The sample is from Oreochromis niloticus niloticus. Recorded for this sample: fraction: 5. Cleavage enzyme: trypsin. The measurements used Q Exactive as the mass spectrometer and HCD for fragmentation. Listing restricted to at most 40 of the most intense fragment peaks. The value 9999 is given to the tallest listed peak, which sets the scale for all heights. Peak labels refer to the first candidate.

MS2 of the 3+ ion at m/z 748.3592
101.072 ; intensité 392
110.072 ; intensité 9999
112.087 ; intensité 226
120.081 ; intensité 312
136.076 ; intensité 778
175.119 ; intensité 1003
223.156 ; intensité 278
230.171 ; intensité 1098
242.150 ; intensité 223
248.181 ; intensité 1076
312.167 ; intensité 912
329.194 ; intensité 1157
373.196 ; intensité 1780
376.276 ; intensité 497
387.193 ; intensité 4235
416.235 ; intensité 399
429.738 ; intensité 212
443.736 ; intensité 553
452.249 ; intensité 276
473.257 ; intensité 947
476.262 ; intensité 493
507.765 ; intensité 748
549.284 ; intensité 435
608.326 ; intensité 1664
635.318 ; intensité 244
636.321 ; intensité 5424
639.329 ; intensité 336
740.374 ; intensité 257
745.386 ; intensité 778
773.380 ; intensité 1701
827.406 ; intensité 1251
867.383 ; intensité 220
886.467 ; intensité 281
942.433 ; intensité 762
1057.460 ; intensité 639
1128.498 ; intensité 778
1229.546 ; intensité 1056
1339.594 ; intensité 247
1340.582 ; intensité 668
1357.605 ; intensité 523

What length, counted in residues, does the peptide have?
Its length is 18 residues.

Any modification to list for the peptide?
Yes, a TMT 6/10/11-plex tag on the N-terminus.

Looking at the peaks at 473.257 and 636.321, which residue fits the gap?
The observed gap, 163.064, agrees with the residue mass of tyrosine (Y), 163.063.

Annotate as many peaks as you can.
y1 +R (175.119); y3 +PG (329.194); y4 +F (476.262); y5 +Y (639.329); y6 +T (740.374); y7 +S (827.406); y8 +D (942.433); y9 +D (1057.460); y10 +A (1128.498); y11 +T (1229.546); y12 +Q (1357.605); b2 +(+229.16)-GE (416.235); b3 +G (473.257); b4 +Y (636.321); b5 +H (773.380); b5++ (387.193); b6 +I (886.467); b6++ (443.736); b7++ +Q (507.765); y3-NH3 (312.167); y12-H2O (1339.594); y12-NH3 (1340.582); b8-H2O++ (549.284); a4 (608.326); a5 (745.386); IQ internal (242.150); imm Q (101.072); imm H (110.072); imm R-NH3 (112.087); imm F (120.081); imm Y (136.076); whole tag (230.171)

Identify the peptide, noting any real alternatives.
(+229.16)-GEGYHIQTADDSTYFPGR (confidence 0.99)